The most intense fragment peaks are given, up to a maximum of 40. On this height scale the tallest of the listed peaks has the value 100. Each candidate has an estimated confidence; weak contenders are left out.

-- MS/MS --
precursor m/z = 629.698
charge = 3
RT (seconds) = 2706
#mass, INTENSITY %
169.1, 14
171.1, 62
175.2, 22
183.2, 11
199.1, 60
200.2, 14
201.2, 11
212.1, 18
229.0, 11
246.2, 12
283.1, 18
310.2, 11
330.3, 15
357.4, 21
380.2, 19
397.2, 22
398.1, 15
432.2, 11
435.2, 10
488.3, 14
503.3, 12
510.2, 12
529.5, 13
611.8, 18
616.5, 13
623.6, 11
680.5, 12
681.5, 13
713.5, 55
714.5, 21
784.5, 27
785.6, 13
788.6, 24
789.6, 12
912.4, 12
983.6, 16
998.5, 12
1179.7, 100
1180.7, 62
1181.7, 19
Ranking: {"VVLPNGKPVAQAPLQEAR": "99%"}
Chemical formula: C84H143N25O24
Explained intensity: 65%
Backbone bonds with an ion: 10 of 17
Protein match: Xin actin-binding repeat-containing protein 1 (Xirp1, O70373)
Protein positions: 1007-1024
Species: Mus musculus
Order taken from the database: L3-K7, P8-V9, Q15-E16
Ion assignments: 171.1 a2; 175.2 y1; 199.1 b2; 246.2 y2; 357.4 y6 2+; 488.3 b10 2+; 503.3 y4; 616.5 y5; 680.5 a7; 713.5 y6; 714.5 y6 isotope; 784.5 y7; 785.6 y7 isotope; 788.6 y15 2+ or b8-NH3; 912.4 y8; 983.6 y9; 1179.7 y11; 1180.7 y11 isotope

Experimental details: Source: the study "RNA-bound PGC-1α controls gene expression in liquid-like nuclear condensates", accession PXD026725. Taxonomy: Mus musculus. Peptides were generated by digestion with trypsin. Expect fragment mass errors of up to 0.5 m/z.